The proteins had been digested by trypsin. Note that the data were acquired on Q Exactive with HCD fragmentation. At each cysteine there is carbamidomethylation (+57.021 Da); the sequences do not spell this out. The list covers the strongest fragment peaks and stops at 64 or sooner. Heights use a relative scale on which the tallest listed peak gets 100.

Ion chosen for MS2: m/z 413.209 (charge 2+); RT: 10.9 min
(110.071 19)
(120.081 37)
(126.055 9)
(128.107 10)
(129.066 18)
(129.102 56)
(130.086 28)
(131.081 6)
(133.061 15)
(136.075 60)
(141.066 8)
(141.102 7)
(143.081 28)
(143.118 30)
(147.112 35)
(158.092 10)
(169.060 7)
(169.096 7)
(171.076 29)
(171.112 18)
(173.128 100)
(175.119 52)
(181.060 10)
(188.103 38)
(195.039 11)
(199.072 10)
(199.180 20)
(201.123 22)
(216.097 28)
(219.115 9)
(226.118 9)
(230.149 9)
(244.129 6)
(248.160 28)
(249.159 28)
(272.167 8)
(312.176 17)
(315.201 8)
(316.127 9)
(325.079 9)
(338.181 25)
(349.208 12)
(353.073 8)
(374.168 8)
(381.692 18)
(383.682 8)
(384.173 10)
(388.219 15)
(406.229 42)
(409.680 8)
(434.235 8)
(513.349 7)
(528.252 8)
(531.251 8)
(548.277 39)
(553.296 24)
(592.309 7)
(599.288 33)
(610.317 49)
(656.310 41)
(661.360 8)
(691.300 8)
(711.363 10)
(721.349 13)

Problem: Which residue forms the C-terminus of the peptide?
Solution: Residue: lysine (K).

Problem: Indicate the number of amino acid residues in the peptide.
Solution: 8 amino acid residues.

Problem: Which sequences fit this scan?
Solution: NTGFGTTK
Confidence in the match: near certain, 99%

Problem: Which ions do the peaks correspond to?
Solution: 120.081 -> immonium F | 129.102 -> y(1)-H2O | 130.086 -> y(1)-NH3 | 147.112 -> y(1) | 188.103 -> a(2) | 199.072 -> b(2)-NH3 | 216.097 -> b(2) | 230.149 -> y(2)-H2O | 248.160 -> y(2) | 349.208 -> y(3) | 388.219 -> y(4)-H2O | 406.229 -> y(4) | 553.296 -> y(5) | 592.309 -> y(6)-H2O | 610.317 -> y(6) | 711.363 -> y(7)

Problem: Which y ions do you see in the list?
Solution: y1, y2, y3, y4, y5, y6 and y7.

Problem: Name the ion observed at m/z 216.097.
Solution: That peak, m/z 216.097, is b(2): the first 2 residues (NT), charge 1+.

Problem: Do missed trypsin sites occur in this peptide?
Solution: Count: 0.

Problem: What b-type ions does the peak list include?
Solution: b2.